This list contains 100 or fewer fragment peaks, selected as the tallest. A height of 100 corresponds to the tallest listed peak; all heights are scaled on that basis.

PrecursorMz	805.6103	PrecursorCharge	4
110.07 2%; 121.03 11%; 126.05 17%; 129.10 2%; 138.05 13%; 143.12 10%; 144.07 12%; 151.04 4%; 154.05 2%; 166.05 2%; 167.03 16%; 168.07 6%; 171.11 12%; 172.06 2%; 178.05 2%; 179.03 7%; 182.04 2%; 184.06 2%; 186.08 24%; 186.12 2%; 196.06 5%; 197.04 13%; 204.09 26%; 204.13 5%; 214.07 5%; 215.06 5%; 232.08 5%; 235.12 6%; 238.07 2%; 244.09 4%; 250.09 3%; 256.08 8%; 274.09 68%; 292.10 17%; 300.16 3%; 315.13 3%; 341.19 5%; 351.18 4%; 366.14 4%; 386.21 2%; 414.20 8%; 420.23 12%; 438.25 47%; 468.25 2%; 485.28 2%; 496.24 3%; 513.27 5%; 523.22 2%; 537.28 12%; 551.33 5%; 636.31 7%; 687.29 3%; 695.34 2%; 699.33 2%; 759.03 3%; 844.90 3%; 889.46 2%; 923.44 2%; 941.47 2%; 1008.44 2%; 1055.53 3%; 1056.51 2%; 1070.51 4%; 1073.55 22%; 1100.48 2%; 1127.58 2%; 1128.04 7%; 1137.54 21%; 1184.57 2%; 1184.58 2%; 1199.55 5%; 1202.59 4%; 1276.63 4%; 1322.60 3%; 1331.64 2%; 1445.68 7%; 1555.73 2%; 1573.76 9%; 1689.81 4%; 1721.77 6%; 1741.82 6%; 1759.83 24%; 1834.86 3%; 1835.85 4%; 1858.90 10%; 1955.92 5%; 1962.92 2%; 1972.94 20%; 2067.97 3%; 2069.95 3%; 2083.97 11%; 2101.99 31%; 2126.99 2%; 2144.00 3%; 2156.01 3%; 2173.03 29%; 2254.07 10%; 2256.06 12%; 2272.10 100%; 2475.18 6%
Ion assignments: 2272.10 Y0; 274.09 NeuAc-H2O oxonium; 438.25 y4; 2101.99 y19; 2173.03 y20; 204.09 HexNAc oxonium; 1759.83 y16; 186.08 HexNAc-H2O oxonium; 1073.55 y10; 1972.94 y18; 292.10 NeuAc oxonium; 138.05 HexNAc fragment oxonium; 144.07 HexNAc fragment oxonium; 420.23 y4-H2O; 171.11 b2; 537.28 y10²⁺; 2083.97 y19-H2O; 143.12 a2; 1858.90 y17; 1573.76 y14; 414.20 b4; 1445.68 y13; 636.31 PSSNHI internal; 2475.18 Y1; 1741.82 y16-H2O; 1721.77 b16; 168.07 HexNAc-2H2O oxonium; 235.12 PH internal; 341.19 y3; 1955.92 y18-NH3; 513.27 b5; 1199.55 b11; 204.13 y2; 551.33 y5; 1070.51 b10; 1835.85 b17+i; 366.14 HexHexNAc oxonium; 244.09 EN internal; 1202.59 y11; 300.16 b3; 315.13 AEN internal; 1055.53 y10-H2O; 844.90 y15²⁺; 496.24 b5-NH3; 1834.86 b17; 2156.01 y20-NH3; 1184.58 y11-H2O; 523.22 PSSNH internal; 1331.64 y12; 941.47 b9; 129.10 y1-H2O; 699.33 b7; 889.46 y8; 110.07 immonium H; 186.12 y2-H2O
Matches: {"VAENVADKNEEPSSNHIPHGK with O-linked sugar of composition HexNAc1Hex1NeuAc2 (+947.323 Da) (unlocalised)": 0.90}

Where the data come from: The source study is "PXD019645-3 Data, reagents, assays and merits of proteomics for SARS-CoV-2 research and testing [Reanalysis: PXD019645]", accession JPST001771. The protease here was trypsin. Instrument: Orbitrap Fusion Lumos.